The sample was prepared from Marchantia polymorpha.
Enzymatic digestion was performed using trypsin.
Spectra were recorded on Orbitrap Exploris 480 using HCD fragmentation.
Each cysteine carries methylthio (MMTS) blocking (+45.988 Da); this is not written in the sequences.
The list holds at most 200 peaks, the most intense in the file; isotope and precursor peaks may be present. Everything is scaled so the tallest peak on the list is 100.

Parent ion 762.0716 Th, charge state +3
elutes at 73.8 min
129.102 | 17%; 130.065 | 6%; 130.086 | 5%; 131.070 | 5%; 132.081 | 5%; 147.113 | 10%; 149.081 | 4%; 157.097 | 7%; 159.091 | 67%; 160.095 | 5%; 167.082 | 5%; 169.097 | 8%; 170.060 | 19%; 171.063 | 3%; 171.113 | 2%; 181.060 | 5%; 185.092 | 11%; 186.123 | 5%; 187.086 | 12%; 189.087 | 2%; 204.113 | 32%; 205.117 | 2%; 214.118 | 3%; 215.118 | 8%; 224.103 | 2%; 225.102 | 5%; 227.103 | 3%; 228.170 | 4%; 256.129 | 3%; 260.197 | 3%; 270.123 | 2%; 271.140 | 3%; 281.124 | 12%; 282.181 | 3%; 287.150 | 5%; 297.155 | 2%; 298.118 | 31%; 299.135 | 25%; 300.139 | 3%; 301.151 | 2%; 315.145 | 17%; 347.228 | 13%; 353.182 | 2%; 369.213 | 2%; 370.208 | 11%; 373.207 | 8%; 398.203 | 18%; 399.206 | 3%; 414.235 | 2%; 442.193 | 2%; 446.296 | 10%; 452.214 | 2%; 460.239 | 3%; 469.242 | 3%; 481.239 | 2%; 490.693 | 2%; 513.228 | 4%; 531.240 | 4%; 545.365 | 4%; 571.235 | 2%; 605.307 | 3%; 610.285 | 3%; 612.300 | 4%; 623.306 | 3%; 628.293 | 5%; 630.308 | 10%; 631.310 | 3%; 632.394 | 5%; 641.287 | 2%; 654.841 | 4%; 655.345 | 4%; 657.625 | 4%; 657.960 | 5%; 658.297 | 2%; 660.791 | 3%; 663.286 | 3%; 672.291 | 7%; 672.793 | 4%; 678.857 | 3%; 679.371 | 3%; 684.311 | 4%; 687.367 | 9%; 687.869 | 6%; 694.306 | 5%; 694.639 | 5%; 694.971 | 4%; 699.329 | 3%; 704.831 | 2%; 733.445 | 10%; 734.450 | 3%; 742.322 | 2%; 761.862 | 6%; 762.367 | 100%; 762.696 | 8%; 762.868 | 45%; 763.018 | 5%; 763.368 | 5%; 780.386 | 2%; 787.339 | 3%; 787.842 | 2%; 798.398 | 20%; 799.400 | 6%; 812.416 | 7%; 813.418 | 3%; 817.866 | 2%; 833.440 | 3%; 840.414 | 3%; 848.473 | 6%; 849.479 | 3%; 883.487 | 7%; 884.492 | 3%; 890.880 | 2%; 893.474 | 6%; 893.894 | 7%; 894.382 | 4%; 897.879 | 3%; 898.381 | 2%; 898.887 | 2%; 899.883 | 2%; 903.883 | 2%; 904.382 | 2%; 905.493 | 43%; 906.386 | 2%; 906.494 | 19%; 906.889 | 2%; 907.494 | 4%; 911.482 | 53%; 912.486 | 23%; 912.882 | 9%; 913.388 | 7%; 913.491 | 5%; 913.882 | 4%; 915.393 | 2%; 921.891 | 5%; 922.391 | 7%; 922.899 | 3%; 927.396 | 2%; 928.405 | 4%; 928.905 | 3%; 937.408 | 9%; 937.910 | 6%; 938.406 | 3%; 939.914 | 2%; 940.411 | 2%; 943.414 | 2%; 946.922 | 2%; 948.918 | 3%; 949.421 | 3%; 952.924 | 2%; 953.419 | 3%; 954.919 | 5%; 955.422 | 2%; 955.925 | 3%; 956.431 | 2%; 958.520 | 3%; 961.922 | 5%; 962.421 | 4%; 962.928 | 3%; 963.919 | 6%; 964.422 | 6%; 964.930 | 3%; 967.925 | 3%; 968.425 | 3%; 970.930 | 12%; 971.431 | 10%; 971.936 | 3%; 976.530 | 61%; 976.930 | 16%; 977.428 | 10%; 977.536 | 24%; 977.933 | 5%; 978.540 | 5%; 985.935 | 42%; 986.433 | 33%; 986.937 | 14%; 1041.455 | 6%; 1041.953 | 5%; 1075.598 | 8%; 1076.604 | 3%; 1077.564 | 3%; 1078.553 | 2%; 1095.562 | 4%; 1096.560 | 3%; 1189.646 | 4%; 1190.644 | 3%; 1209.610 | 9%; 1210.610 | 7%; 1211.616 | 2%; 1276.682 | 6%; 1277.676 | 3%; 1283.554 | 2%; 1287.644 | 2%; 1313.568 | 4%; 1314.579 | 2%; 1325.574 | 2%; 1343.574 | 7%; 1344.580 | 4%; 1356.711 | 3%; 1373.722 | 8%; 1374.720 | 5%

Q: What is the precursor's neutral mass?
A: The m/z less the proton mass (1.00728), all multiplied by 3, is 2283.193 Da.

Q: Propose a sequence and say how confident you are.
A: VKADESPALPSNVAGDTSVVSLK
Confidence: confident, 99%

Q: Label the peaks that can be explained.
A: y10 = 976.530, b9 = 911.482, y9 = 905.493, int PSN = 299.135, y10 M+1 = 977.536, b9 M+1 = 912.486, b8 = 798.398, y9 M+1 = 906.494, int PSNV = 398.203, y1-18 = 129.102, y3 = 347.228, int PSN-18 = 281.124, y7 = 733.445, y4 = 446.296, y1 = 147.113, b6 = 630.308, b12 = 1209.610, y14^2 = 687.367, int SVVS = 373.207, y14 = 1373.722, y11 = 1075.598, b12 M+1 = 1210.610, a9 = 883.487, b8 M+1 = 799.400, y8 = 848.473, y13 = 1276.682, y14^2 M+1 = 687.869, b9-18 = 893.474, y1-17 = 130.086, y6 = 632.394, b9 M+2 = 913.491, y10 M+2 = 978.540, y14 M+1 = 1374.720, b13^2 M+1 = 655.345, y9 M+2 = 907.494, b2 = 228.170, y5 = 545.365, b6-18 = 612.300, b13^2 = 654.841, y12 = 1189.646, b11 = 1095.562, int PSN M+1 = 300.139, b3-17 = 282.181, b12^2 = 605.307, int PSNVA = 469.242, y13 M+1 = 1277.676, y11 M+1 = 1076.604, y7 M+1 = 734.450, y2 = 260.197, a9 M+1 = 884.492, int SPA = 256.129, b6 M+1 = 631.310, y14-17 = 1356.711, int PSNV M+1 = 399.206, y12 M+1 = 1190.644, b11 M+1 = 1096.560, b11-18 = 1077.564, y10-18 = 958.520, y8 M+1 = 849.479, y14-17^2 = 678.857, b12 M+2 = 1211.616, int SNV = 301.151, int SPAL = 369.213, b4 = 414.235, b8-18 = 780.386